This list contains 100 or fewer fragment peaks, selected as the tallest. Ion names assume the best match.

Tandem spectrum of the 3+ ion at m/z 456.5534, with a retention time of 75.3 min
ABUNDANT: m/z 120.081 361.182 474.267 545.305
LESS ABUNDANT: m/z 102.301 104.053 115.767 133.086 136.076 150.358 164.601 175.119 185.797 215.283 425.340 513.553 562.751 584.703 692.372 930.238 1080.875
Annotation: y1 +R 175.119 | y3 +GE 361.182 | y4 +L 474.267 | y5 +A 545.305 | y6 +F 692.372 | imm M 104.053 | imm F 120.081
Matches:
- VGMEQMFALGER	90%
Mods: none
Formula: C58H94N16O18S2
Calculated monoisotopic mass: 1366.6373 Da
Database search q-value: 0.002
Source protein: Lysophosphatidic acid phosphatase type 6 (ACP6, A6H757)
Order not fixed by the main ion series: V1-M6, G10-E11

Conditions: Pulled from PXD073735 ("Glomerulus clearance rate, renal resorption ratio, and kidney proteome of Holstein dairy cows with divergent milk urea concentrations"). Sample species: Bos taurus. The sample: strain: German Holstein; material: kidney cortex and medulla; medium: total mixed ration, 15% crude protein. Proteolysis was carried out with trypsin. The peptides were measured on Q Exactive HF.